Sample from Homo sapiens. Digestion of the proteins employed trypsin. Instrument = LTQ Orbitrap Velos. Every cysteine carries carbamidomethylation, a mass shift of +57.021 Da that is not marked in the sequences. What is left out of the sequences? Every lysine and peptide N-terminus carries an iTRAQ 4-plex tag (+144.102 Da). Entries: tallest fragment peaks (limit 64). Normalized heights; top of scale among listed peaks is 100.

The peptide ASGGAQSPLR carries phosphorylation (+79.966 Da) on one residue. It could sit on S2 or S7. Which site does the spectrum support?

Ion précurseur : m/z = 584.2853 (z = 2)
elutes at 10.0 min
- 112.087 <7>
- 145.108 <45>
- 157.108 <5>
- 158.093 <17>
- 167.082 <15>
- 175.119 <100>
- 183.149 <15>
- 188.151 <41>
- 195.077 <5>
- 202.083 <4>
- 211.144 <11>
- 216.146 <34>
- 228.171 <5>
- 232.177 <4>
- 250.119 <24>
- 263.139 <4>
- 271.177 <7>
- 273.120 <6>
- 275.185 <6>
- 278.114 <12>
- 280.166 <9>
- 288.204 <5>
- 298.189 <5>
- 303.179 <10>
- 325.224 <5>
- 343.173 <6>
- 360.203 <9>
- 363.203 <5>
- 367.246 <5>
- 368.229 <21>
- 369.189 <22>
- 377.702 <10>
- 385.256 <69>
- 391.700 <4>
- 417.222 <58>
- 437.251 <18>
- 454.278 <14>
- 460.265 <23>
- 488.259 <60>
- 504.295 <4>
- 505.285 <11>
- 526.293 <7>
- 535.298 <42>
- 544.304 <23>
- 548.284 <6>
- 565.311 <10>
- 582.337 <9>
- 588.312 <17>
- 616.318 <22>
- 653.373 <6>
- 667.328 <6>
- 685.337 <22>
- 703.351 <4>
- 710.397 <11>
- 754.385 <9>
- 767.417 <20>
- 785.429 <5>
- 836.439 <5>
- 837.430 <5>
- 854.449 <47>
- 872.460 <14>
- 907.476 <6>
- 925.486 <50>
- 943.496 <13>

There is a fit between b4+ at 417.222, b5+ at 488.259 and b6+ at 616.318 and S7, and none between b4+ at 417.222, b5+ at 488.259 and b6+ at 616.318 and S2. S7 carries the modification: ASGGAQS(ph)PLR.

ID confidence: high, 99%
Labelled peaks:
112.087 → Imm-R-NH3
145.108 → cleaved tag
157.108 → y1-H2O+
158.093 → y1-NH3+
175.119 → y1+
183.149 → int. PL-CO
188.151 → a1+
202.083 → int. SGG
211.144 → int. PL
216.146 → b1+
271.177 → y2-NH3+
273.120 → int. SGGA
275.185 → a2+
288.204 → y2+
303.179 → b2+
360.203 → b3+
367.246 → y3-H2O+
368.229 → y3-NH3+
385.256 → y3+
417.222 → b4+
454.278 → y4-H3PO4+
460.265 → a5+
488.259 → b5+
535.298 → precursor-H3PO4++
582.337 → y5-H3PO4+
616.318 → b6+
653.373 → y6-H3PO4+
685.337 → b7-H3PO4+
710.397 → y7-H3PO4+
767.417 → y8-H3PO4+
854.449 → y9-H3PO4+